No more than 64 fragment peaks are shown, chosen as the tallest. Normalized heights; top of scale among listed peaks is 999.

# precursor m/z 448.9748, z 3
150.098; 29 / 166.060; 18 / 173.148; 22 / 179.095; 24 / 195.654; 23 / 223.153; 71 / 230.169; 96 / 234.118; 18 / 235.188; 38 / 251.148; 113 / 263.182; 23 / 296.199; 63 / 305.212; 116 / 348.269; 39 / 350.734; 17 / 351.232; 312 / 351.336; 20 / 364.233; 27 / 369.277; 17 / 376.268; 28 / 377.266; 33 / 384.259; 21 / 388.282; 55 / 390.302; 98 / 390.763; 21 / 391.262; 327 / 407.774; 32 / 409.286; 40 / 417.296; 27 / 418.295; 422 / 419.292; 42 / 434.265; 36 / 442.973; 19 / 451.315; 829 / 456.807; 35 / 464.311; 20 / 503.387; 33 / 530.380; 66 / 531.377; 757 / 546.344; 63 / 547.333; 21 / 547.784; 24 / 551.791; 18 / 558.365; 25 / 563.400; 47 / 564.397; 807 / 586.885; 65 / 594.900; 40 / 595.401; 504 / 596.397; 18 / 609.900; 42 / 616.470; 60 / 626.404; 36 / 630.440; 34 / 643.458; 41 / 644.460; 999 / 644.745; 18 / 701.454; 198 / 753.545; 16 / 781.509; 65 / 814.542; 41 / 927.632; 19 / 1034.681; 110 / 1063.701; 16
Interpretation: unknown

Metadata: Species listed for the study: Homo sapiens and Bos taurus. Sample conditions: strain: Expi293; material: cell line tryptic peptides; treatment: Tris quench. Proteins were digested with trypsin. Precursors were fragmented using HCD; instrument: Orbitrap Ascend.